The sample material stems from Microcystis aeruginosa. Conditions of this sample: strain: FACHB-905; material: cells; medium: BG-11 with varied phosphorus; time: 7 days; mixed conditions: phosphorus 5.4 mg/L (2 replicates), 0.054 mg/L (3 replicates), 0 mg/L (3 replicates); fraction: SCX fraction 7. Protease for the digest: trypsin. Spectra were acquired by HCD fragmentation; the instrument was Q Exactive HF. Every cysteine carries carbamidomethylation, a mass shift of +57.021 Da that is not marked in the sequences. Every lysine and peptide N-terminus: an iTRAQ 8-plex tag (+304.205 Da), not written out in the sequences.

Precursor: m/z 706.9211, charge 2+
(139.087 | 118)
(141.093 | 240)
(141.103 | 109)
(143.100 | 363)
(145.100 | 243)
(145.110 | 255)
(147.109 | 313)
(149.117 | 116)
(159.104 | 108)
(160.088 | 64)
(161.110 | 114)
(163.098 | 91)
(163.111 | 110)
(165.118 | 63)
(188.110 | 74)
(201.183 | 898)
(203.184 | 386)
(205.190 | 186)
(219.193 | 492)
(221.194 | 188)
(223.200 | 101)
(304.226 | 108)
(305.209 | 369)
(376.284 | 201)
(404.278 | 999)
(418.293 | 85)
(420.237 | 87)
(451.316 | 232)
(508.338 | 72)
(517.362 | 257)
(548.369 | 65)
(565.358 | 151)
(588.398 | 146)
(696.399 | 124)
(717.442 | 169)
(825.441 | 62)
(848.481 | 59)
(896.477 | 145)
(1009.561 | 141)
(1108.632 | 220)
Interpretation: VIAEMGGK
Probability correct: 99%
Error: -3.0 ppm
Explained intensity: 38%
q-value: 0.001
Protein: L-glutamate gamma-semialdehyde dehydrogenase (putA, B0JY14)
Residues: 746-753
Protein's organism: Microcystis aeruginosa
Precursor neutral mass: 1411.828 Da
Stretches of unproven order: none
Assigned peaks: 305.209 whole tag, 376.284 a_1, 404.278 b_1, 451.316 y_1, 508.338 y_2, 517.362 b_2, 565.358 y_3, 588.398 b_3, 696.399 y_4, 717.442 b_4, 825.441 y_5, 848.481 b_5, 896.477 y_6, 1009.561 y_7